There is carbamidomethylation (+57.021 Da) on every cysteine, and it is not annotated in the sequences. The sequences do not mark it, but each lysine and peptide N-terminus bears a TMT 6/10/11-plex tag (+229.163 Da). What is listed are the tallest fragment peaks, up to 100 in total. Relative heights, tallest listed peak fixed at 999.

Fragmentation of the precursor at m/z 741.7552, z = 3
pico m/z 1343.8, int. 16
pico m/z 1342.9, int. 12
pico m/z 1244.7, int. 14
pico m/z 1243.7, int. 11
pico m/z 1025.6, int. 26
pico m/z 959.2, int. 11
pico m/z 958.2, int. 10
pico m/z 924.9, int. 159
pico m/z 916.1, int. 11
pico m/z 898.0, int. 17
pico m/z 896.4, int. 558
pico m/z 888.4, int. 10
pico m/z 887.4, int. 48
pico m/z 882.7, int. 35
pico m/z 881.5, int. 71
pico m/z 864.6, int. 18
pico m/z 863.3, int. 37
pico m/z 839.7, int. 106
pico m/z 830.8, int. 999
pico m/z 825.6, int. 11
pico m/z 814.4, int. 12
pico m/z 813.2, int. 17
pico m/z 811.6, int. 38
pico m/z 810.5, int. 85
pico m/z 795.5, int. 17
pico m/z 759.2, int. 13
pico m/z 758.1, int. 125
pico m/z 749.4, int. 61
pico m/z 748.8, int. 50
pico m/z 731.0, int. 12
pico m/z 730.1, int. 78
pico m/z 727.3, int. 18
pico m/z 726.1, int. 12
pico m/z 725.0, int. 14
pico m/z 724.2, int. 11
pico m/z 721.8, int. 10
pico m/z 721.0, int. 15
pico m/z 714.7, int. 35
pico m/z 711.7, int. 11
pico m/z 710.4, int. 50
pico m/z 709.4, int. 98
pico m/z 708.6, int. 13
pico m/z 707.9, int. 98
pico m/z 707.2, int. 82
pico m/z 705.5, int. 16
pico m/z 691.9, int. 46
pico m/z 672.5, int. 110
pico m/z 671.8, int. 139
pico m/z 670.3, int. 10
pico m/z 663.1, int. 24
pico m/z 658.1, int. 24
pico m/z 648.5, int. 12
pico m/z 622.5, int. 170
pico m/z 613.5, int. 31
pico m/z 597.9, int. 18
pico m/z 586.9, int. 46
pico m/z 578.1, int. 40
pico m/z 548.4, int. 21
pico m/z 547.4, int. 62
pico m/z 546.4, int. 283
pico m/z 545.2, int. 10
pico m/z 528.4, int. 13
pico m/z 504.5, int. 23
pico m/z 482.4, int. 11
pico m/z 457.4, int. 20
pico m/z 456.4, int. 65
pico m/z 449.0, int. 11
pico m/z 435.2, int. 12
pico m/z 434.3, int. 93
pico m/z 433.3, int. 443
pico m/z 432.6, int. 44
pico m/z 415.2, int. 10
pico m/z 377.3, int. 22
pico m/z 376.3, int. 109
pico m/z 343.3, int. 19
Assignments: b15-H2O++ = 830.8 | b16++ = 896.4 | y2 = 433.3 | y3 = 546.4 | b11++ = 622.5 | b17++ = 924.9 | b12++ = 671.8 | b14++ = 758.1 | y1 = 376.3 | b15++ = 839.7 | y4 = 709.4 | y2 M+1 = 434.3 | y5 = 810.5 | b13++ = 707.2 | y6 = 881.5 | b2 = 456.4 | y3 M+1 = 547.4 | y4 M+1 = 710.4 | b10++ = 586.9 | y5 M+1 = 811.6 | y6 M+1 = 882.7 | b11-H2O++ = 613.5 | b9 = 1025.6 | b12-H2O++ = 663.1 | b9-H2O++ = 504.5 | y1 M+1 = 377.3 | b2 M+1 = 457.4
Top hit: LLPGGGATEM(ox)AVATYLGK (firm, 99%)
Mods: oxidation on M10
Formula: C94[13C]8H169N21[15N]2O29S
Cleavages seen: 10 of 17
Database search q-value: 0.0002
Protein: T-complex protein 1 subunit gamma (PAPYR_254, A0ABQ8UV95)
Location: 418-435
Organism: Paratrimastix pyriformis
Neutral mass: 2222.244 Da
Order taken from the database: L1-L2, P3-E9

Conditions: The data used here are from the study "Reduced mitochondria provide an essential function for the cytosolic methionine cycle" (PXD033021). The sample under study is from Paratrimastix pyriformis. Proteins were digested with trypsin. Spectra from Orbitrap Fusion, fragmentation method CID. Expect fragment mass errors of up to 0.5 m/z.